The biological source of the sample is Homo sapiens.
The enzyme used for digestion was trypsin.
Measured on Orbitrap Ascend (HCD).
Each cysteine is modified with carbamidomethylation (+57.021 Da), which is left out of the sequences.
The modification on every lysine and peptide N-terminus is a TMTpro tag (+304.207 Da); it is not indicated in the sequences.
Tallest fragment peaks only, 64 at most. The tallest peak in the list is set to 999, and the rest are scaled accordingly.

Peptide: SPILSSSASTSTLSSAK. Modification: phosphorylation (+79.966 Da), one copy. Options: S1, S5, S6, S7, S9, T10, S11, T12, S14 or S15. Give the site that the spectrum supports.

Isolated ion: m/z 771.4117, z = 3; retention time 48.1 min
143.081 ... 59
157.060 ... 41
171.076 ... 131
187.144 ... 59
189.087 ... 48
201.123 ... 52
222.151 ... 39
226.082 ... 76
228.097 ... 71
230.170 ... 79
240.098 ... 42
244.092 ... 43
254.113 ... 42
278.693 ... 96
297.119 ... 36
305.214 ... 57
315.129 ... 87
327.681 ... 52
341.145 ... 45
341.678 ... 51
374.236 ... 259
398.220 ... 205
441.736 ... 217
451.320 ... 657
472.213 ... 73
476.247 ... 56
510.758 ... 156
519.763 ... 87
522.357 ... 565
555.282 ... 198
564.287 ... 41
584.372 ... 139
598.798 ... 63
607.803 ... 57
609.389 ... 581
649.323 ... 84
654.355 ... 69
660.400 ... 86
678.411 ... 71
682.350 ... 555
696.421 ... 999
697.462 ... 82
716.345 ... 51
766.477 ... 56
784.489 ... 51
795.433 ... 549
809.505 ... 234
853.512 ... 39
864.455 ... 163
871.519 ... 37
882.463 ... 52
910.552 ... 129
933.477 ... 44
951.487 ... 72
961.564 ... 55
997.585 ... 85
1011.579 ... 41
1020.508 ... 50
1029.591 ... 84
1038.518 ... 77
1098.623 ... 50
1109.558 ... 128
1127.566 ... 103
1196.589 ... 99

Localized to S1: S(+79.97)PILSSSASTSTLSSAK. The assignment to S1 agrees with b1 at 472.213, b3 at 682.350 and b4 at 795.433, while the assignment to S5 does not. The evidence from b1 at 472.213, b3 at 682.350 and b4 at 795.433 fits S1 and not S6. Putting the modification on S1 matches b1 at 472.213, b3 at 682.350 and b4 at 795.433; putting it on S7 does not.

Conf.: secure, 99%
Identified fragments: 451.320 y1; 522.357 y2; 609.389 y3; 696.421 y4; 809.505 y5; 910.552 y6; 997.585 y7; 1098.623 y8; 472.213 b1; 682.350 b3; 795.433 b4; 882.463 b5; 1127.566 b8; 678.411 y4-H2O; 584.372 b3-H3PO4; 697.462 b4-H3PO4; 784.489 b5-H3PO4; 864.455 b5-H2O; 871.519 b6-H3PO4; 951.487 b6-H2O; 1038.518 b7-H2O; 1029.591 b8-H3PO4; 1109.558 b8-H2O; 1196.589 b9-H2O; 654.355 a3; 171.076 internal-ST-H2O; 189.087 internal-ST; 201.123 internal-LS; 305.214 cleaved tag